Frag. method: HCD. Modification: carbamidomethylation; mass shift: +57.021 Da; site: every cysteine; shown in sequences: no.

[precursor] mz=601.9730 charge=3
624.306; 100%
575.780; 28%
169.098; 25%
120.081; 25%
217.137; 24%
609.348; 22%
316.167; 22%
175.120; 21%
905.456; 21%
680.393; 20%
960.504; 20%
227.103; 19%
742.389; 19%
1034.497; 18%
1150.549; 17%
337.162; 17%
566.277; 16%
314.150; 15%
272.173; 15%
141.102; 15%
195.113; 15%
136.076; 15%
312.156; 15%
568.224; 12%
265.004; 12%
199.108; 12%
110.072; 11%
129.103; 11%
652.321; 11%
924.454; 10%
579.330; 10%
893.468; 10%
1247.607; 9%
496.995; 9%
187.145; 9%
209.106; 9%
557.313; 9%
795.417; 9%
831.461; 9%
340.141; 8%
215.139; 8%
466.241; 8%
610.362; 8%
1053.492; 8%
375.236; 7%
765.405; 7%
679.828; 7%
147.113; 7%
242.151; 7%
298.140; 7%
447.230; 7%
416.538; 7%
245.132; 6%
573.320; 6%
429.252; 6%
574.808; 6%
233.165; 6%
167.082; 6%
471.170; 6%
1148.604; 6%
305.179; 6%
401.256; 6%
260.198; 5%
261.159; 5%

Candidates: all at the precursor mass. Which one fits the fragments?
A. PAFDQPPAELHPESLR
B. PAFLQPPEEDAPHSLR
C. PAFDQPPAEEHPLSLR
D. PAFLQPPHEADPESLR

Final answer: B, PAFLQPPEEDAPHSLR. Matched b and y ions by option: 6 for A, 16 for B, 6 for C and 11 for D.

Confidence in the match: 99%
Peak annotations: 110.072 -> H immonium; 120.081 -> F immonium; 141.102 -> a2; 169.098 -> b2; 175.120 -> y1; 195.113 -> PP internal; 199.108 -> PE-CO internal; 227.103 -> PE internal; 233.165 -> FL-CO internal; 242.151 -> LQ internal; 261.159 -> FL internal; 305.179 -> y5^2; 316.167 -> b3; 375.236 -> y3; 401.256 -> a4; 429.252 -> b4; 471.170 -> PEED internal; 557.313 -> b5; 568.224 -> PPEED internal; 575.780 -> y10^2; 609.348 -> y5; 624.306 -> y11^2; 679.828 -> y12-NH3^2; 680.393 -> y6; 795.417 -> y7; 924.454 -> y8; 1053.492 -> y9; 1150.549 -> y10; 1247.607 -> y11